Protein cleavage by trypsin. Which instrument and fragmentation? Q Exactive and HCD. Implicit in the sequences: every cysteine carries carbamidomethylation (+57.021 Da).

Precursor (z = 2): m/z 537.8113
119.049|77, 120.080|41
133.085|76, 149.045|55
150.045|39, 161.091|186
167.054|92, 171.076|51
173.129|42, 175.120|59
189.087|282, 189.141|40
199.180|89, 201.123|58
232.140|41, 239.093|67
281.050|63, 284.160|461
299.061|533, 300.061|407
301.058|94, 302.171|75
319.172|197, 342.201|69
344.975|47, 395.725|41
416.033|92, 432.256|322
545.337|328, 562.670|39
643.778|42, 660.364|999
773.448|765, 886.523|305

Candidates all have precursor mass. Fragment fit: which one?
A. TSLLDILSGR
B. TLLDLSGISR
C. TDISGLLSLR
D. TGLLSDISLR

Answer: A (TSLLDILSGR).

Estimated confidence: 99%
Annotation: 161.091 [a2], 171.076 [b2-18], 173.129 [SL-28 internal], 175.120 [y1], 189.087 [b2], 201.123 [SL internal], 232.140 [y2], 284.160 [b3-18], 302.171 [b3], 319.172 [y3], 342.201 [LLD internal], 432.256 [y4], 545.337 [y5], 660.364 [y6], 773.448 [y7], 886.523 [y8]